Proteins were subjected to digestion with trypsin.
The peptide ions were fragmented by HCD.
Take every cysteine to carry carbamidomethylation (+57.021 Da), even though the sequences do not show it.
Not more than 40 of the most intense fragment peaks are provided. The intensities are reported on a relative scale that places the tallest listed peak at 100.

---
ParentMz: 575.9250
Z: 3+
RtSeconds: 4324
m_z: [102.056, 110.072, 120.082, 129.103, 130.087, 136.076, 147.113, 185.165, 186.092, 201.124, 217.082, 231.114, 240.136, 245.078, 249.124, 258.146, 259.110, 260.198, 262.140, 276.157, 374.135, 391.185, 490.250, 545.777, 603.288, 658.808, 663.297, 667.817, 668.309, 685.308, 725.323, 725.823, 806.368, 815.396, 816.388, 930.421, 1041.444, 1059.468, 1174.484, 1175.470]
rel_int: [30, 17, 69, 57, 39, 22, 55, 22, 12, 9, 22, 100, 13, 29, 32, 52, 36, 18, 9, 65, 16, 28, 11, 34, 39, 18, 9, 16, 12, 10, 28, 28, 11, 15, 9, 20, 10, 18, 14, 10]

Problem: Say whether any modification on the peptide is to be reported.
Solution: Yes, report deamidation on N12.

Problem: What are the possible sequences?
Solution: EFDEDSEDRLVN[Deamidated]EK - 99%

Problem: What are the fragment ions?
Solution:
y1	147.113
y2	276.157
y3	391.185
y4	490.250
y9^2+	545.777
y10^2+	603.288
y12^2+	725.323
y1-H2O	129.103
y1-NH3	130.087
y2-H2O	258.146
y11-H2O^2+	658.808
b2-H2O	259.110
b3-H2O	374.135
a1	102.056
a2	249.124
int SE	217.082
int DE	245.078
immonium F	120.082
y12^2+ 13C	725.823

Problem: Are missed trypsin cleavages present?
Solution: The sequence shows 1: after R9.